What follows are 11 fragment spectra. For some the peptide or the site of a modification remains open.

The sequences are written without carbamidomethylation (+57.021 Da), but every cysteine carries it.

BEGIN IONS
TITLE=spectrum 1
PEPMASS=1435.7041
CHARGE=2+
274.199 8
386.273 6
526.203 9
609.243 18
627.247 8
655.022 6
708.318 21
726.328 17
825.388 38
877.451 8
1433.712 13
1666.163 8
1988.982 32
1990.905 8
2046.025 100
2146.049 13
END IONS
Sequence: DHCLTVVGPEESLSLGIADAFANEGLR
Probability correct: 0.90
Close rivals: none close
Modifications: only the fixed ones
Chemical formula: C123H196N34O43S
Bond coverage: 7 of 26
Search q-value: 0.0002
Assignments: 526.20 -> b4, 609.24 -> b5-H2O, 627.25 -> b5, 708.32 -> b6-H2O, 726.33 -> b6, 825.39 -> b7, 877.45 -> y8, 1433.71 -> y14, 1988.98 -> y19, 2046.03 -> y20

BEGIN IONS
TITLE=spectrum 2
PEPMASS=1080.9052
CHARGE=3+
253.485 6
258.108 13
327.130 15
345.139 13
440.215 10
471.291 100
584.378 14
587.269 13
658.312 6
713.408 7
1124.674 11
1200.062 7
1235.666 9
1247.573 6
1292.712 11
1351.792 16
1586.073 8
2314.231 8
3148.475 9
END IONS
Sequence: AADSIEALEQDVAGVYEKGGINALLELPGIGK
Probability correct: 0.90
Close rivals: none close
Modifications: none
Chemical formula: C143H234N36O49
Bond coverage: 10 of 31
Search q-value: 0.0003
Assignments: 258.11 -> b3, 327.13 -> b4-H2O, 345.14 -> b4, 440.22 -> b5-H2O, 471.29 -> y5, 584.38 -> y6, 587.27 -> b6, 658.31 -> b7, 713.41 -> y7, 1124.67 -> y11, 1235.67 -> y24²⁺, 1351.79 -> y14

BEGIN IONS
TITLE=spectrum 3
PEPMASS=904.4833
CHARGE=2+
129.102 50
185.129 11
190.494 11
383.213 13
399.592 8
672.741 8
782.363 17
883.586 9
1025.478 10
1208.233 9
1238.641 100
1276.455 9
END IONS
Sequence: ALAGEKPFVIHFDAHR
Probability correct: 0.90
Close rivals: none close
Modifications: none
Chemical formula: C84H126N24O21
Bond coverage: 4 of 15
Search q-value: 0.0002
Assignments: 185.13 -> b2, 383.21 -> y3, 782.36 -> y6, 1238.64 -> y10

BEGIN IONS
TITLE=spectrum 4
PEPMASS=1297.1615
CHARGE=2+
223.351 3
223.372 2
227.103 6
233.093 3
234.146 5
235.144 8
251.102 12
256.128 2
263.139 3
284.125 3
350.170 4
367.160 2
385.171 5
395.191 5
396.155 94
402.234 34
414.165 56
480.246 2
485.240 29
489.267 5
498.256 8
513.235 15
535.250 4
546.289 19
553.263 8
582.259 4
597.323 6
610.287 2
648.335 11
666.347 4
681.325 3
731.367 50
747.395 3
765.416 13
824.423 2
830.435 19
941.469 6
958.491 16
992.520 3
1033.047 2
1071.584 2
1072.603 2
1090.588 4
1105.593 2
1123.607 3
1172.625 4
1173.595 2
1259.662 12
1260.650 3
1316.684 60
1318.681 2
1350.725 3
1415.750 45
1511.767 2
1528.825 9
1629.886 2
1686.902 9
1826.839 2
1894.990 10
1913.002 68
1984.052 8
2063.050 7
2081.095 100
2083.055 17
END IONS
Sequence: YSYVPAPEGTIVGSTIQVGQGSPASK
Probability correct: 0.99
Close rivals: none close
Modifications: none
Chemical formula: C115H181N29O39
Bond coverage: 20 of 25
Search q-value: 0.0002
Assignments: 227.10 -> int PE, 233.09 -> b2-H2O, 234.15 -> y2, 235.14 -> int YV-CO, 251.10 -> b2, 256.13 -> int SPA, 263.14 -> int YV, 284.13 -> int PEG, 350.17 -> int SYV, 385.17 -> int PEGT, 395.19 -> int PAPE, 396.16 -> b3-H2O, 402.23 -> y4, 414.17 -> b3, 485.24 -> a4, 489.27 -> y5, 498.26 -> int PEGTI, 513.24 -> b4, 546.29 -> y6, 553.26 -> int PAPEGT, 597.32 -> int PEGTIV, 610.29 -> b5, 681.33 -> b6, 731.37 -> y8, 830.44 -> y9, 941.47 -> y10-NH3, 958.49 -> y10, 992.52 -> y21²⁺, 1071.58 -> y11, 1090.59 -> y23²⁺, 1172.63 -> y12, 1259.66 -> y13, 1316.68 -> y14, 1415.75 -> y15, 1528.83 -> y16, 1629.89 -> y17, 1686.90 -> y18, 1894.99 -> y20-H2O, 1913.00 -> y20, 1984.05 -> y21, 2063.05 -> y22-H2O, 2081.10 -> y22

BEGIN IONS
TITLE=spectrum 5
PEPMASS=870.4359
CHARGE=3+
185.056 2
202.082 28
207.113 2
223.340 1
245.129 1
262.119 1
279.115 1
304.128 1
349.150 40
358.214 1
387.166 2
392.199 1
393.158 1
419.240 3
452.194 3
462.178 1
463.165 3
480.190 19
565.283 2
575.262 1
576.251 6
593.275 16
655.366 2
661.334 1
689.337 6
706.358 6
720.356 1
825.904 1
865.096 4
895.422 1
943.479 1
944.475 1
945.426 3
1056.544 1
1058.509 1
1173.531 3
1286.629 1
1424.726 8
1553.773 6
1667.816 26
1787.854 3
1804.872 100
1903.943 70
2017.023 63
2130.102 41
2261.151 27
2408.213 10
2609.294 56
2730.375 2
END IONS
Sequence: SNFMLLVHNESVGSSFTSPRPFR
Probability correct: 0.90
Close rivals: none close
Modifications: none
Chemical formula: C116H177N33O34S
Bond coverage: 10 of 22
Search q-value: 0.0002
Assignments: 185.06 -> b2-NH3, 202.08 -> b2, 245.13 -> int ML, 262.12 -> int NF, 279.12 -> int FM, 349.15 -> b3, 358.21 -> int MLL, 392.20 -> int FML, 393.16 -> int NFM, 419.24 -> y3, 452.19 -> a4, 462.18 -> b4-H2O, 463.17 -> b4-NH3, 480.19 -> b4, 565.28 -> a5, 575.26 -> b5-H2O, 576.25 -> b5-NH3, 593.28 -> b5, 655.37 -> y5-NH3, 689.34 -> b6-NH3, 706.36 -> b6, 825.90 -> y15-NH3²⁺, 1424.73 -> y13, 1553.77 -> y14, 1667.82 -> y15, 1787.85 -> y16-NH3, 1804.87 -> y16, 1903.94 -> y17, 2017.02 -> y18, 2130.10 -> y19, 2261.15 -> y20, 2408.21 -> y21, 2609.29 -> precursor

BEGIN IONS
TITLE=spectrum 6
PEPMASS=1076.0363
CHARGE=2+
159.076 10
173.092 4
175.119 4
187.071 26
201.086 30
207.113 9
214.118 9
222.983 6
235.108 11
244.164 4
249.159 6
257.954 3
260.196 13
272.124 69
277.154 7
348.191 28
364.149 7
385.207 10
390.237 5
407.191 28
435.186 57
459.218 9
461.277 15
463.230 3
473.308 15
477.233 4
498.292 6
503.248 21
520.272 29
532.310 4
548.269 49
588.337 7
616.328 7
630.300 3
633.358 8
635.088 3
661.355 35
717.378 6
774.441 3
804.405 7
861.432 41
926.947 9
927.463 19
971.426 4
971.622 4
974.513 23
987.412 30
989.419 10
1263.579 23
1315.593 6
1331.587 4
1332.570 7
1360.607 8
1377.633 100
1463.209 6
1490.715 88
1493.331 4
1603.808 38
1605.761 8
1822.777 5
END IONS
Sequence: AEAYILINCELGSEDNVIK
Probability correct: 0.99
Close rivals: none close
Modifications: only the fixed ones
Chemical formula: C93H151N23O33S
Bond coverage: 14 of 18
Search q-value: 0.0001
Assignments: 173.09 -> a2, 201.09 -> b2, 207.11 -> int AY-CO, 214.12 -> int NV, 235.11 -> int AY, 249.16 -> int YI-CO, 260.20 -> y2, 272.12 -> b3, 277.15 -> int YI, 348.19 -> int AYI, 364.15 -> int EAY, 390.24 -> int YIL, 407.19 -> a4, 435.19 -> b4, 461.28 -> int AYIL, 473.31 -> y4, 477.23 -> int EAYI, 520.27 -> a5, 548.27 -> b5, 588.34 -> y5, 633.36 -> a6, 661.36 -> b6, 717.38 -> y6, 774.44 -> b7, 804.41 -> y7, 861.43 -> y8, 974.51 -> y9, 1263.58 -> y11, 1360.61 -> y12-NH3, 1377.63 -> y12, 1490.72 -> y13, 1603.81 -> y14

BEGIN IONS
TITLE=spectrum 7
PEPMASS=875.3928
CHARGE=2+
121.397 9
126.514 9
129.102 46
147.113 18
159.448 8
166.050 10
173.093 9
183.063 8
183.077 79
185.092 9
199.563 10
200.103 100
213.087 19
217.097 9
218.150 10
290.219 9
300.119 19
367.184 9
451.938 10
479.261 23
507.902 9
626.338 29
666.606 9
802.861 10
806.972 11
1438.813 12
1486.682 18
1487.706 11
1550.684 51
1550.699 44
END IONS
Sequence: AQPDSSYM[Oxidation]DLFFNAK
Probability correct: 0.90
Close rivals: none close
Modifications: oxidation on M8
Chemical formula: C78H112N18O26S
Bond coverage: 4 of 14
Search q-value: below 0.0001
Assignments: 129.10 -> y1-H2O, 147.11 -> y1, 183.08 -> b2-NH3, 185.09 -> int PD-CO, 200.10 -> b2, 213.09 -> int PD, 218.15 -> y2, 300.12 -> int PDS, 479.26 -> y4, 1486.68 -> y13-CH4SO, 1550.68 -> y13

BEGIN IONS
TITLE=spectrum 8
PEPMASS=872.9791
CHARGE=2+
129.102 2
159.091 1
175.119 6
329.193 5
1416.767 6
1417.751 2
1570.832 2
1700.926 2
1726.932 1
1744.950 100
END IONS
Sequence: ATRPTAVNLFWALER
Probability correct: 0.60
Close rivals: none close
Assignments: 159.09 -> immonium W, 175.12 -> y1, 329.19 -> b3, 1416.77 -> y12, 1570.83 -> b14, 1744.95 -> precursor

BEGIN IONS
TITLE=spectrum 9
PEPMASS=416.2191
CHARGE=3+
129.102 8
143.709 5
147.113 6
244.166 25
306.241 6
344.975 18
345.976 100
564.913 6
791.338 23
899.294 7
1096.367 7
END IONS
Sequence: LDQFREDVPK
Probability correct: 0.60
Close rivals: none close
Assignments: 129.10 -> y1-H2O, 147.11 -> y1, 244.17 -> y2

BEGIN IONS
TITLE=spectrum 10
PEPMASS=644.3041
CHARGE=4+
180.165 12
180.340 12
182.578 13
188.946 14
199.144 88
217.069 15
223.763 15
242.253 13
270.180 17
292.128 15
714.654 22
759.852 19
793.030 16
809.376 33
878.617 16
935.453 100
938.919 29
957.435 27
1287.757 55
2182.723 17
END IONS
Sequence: VVAYGAHSGDVPHYADCRPEFAR
Probability correct: 0.90
Close rivals: none close
Modifications: only the fixed ones
Chemical formula: C113H164N34O34S
Bond coverage: 7 of 22
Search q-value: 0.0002
Assignments: 199.14 -> b2, 270.18 -> b3, 292.13 -> int AYG, 714.65 -> y19³⁺, 759.85 -> y12²⁺, 809.38 -> y13²⁺, 935.45 -> y7, 938.92 -> y16²⁺, 957.44 -> b10

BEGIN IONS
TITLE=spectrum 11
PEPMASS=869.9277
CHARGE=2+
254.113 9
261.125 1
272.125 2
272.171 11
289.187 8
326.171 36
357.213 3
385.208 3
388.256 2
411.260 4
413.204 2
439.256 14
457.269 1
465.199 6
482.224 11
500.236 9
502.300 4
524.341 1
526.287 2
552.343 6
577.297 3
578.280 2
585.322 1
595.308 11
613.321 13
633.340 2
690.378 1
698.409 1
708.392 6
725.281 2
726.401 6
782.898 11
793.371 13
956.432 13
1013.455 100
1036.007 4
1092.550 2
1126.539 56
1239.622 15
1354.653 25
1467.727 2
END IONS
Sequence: SSPIDILGYCMNVAAK
Probability correct: 0.99
Close rivals: none close
Modifications: only the fixed ones
Chemical formula: C75H123N19O24S2
Bond coverage: 12 of 15
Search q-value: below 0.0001
Assignments: 254.11 -> b3-H2O, 272.13 -> b3, 289.19 -> y3, 326.17 -> int PID, 357.21 -> a4, 385.21 -> b4, 388.26 -> y4, 413.20 -> int SPID, 439.26 -> int PIDI, 482.22 -> b5-H2O, 500.24 -> b5, 502.30 -> y5, 552.34 -> int PIDIL, 585.32 -> a6, 595.31 -> b6-H2O, 613.32 -> b6, 633.34 -> y6, 698.41 -> a7, 708.39 -> b7-H2O, 726.40 -> b7, 782.90 -> y14²⁺, 793.37 -> y7, 956.43 -> y8, 1013.46 -> y9, 1126.54 -> y10, 1239.62 -> y11, 1354.65 -> y12, 1467.73 -> y13

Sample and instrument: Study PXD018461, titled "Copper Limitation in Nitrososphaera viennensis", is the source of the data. The origin of the sample is Nitrososphaera viennensis EN76. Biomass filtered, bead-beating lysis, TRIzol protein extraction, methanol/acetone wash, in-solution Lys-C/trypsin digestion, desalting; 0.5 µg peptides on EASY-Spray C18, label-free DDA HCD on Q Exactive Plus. Digestion enzyme: trypsin. Recorded on Q Exactive Plus. Processing: isotope clusters collapsed and converted to charge 1; other peaks left as measured.